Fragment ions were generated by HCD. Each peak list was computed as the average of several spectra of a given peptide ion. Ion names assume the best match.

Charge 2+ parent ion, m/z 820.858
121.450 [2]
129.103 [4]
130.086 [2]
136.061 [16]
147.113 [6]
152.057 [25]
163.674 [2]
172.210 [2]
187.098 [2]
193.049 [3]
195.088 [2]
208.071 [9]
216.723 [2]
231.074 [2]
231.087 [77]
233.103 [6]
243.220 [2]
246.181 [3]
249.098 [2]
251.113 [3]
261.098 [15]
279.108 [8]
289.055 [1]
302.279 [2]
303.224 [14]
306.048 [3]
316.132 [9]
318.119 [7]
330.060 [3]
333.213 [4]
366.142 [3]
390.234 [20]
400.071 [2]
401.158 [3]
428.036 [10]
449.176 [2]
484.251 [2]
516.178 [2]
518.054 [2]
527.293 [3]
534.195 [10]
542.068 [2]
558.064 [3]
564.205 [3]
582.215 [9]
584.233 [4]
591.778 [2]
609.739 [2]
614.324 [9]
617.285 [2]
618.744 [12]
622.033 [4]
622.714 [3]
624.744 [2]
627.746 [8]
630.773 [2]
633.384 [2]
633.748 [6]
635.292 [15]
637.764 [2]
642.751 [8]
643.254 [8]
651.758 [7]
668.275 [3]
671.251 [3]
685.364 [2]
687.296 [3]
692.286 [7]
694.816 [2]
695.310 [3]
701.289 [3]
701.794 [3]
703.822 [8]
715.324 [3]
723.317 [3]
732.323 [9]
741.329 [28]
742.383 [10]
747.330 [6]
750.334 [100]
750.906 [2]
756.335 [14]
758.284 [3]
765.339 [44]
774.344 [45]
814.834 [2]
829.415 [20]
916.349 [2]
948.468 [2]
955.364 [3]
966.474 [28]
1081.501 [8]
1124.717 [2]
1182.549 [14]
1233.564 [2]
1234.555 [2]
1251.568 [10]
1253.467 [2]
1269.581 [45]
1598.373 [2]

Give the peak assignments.
y1 = 147.113 | y2 = 246.181 | y3 = 333.213 | y4 = 390.234 | y5 = 527.293 | y6 = 614.324 | y7 = 685.364 | y8 = 742.383 | y9 = 829.415 | y10 = 966.474 | y11 = 1081.501 | y12 = 1182.549 | y12(2+) = 591.778 | y13 = 1269.581 | y13(2+) = 635.292 | y14(2+) = 703.822 | y1-H2O = 129.103 | y1-NH3 = 130.086 | y10-H2O = 948.468 | y13-H2O = 1251.568 | y14-H2O(2+) = 694.816 | y14-NH3(2+) = 695.310

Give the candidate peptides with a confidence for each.
M(+15.99)SHSTDHSGASHGSVK, 99%